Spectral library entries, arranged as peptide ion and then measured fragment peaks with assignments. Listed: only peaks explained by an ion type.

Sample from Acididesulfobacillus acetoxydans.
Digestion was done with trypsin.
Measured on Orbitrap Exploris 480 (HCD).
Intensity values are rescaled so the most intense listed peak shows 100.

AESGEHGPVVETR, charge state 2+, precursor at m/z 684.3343
1) 110.072   19 immonium H
2) 173.092   9 a2
3) 175.120   9 y1
4) 201.088   9 b2
5) 274.104   4 int ESG
6) 276.168   45 y2
7) 288.123   4 b3
8) 345.142   4 b4
9) 405.210   12 y3
10) 411.164   6 int SGEH
11) 447.745   56 y8++
12) 474.188   5 b5
13) 503.257   4 y9-H2O++
14) 504.279   8 y4
15) 512.262   4 y9++
16) 540.778   22 y10++
17) 575.287   7 y11-H2O++
18) 583.252   17 a6
19) 584.296   71 y11++
20) 585.333   4 y5-H2O
21) 611.242   25 b6
22) 639.811   6 y12-H2O++
23) 640.298   6 y12-NH3++
24) 648.816   8 y12++
25) 668.269   22 b7
26) 675.328   31 parent-H2O++
27) 700.402   42 y6
28) 757.424   100 y7
29) 864.391   6 b9
30) 894.486   36 y8
31) 963.459   8 b10
32) 1080.549   4 y10
33) 1092.498   21 b11
34) 1167.564   10 y11
Match confidence: confident

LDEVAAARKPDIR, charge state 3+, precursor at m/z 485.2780
1) 175.119   25 y1
2) 201.124   23 a2
3) 229.119   23 b2
4) 288.205   100 y2
5) 358.163   11 b3
6) 463.782   8 y8++
7) 499.301   33 y9++
8) 548.839   25 y10++
9) 604.349   8 y11-H2O++
10) 613.359   58 y11++
11) 662.363   9 y12-NH3++
12) 670.872   89 y12++
Match confidence: confident